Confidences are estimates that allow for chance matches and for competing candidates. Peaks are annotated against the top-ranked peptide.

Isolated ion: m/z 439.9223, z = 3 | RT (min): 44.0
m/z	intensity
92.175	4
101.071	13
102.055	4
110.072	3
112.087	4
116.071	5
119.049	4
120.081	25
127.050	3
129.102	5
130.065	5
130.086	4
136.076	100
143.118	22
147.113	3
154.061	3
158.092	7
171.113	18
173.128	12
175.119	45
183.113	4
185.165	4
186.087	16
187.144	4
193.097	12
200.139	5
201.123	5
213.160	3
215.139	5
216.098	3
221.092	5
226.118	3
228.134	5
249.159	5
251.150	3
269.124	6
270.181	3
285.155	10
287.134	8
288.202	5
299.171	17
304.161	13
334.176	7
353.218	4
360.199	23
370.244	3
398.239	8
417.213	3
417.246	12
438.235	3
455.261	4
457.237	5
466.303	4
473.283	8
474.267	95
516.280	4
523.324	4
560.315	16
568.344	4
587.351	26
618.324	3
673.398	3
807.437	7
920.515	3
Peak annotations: 175.12 [y1]; 304.16 [y2]; 417.25 [y3]; 474.27 [y4]; 587.35 [y5]; 807.44 [y7]; 920.52 [y8]; 171.11 [b2]; 299.17 [b3]; 398.24 [b4]; 568.34 [b6]; 158.09 [y1-NH3]; 287.13 [y2-NH3]; 457.24 [y4-NH3]; 143.12 [a2]; 370.24 [a4]; 185.17 [internal VL-CO]; 186.09 [internal GQ]; 193.10 [internal GY-CO]; 200.14 [internal QV-CO]; 213.16 [internal VL]; 221.09 [internal GY]; 228.13 [internal QV]; 270.18 [internal VLG]; 285.16 [internal GQV]; 334.18 [internal LGY]; 101.07 [immonium Q]; 102.06 [immonium E]; 112.09 [immonium R-NH3]; 136.08 [immonium Y]
Candidate: IGQVLGYLGLER (99%)
Precursor mass error: -0.1 ppm
Backbone bonds with an ion: 10 of 11
From protein: Large ribosomal subunit assembly factor BipA (bipA, B6EGQ8)
Location: 255-266
Taxon: Aliivibrio salmonicida
Stretches of unproven order: I1-G2

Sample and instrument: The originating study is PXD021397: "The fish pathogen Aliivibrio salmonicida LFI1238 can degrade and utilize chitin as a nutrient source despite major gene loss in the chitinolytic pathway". Sample organism: Aliivibrio salmonicida LFI1238. Sample details: strain: LFI1238; medium: minimal medium with 1% beta-chitin as sole carbon source; time: mid-exponential phase. The proteins had been digested by trypsin. The peptide ions were fragmented by HCD; the mass spectrometer was Q Exactive.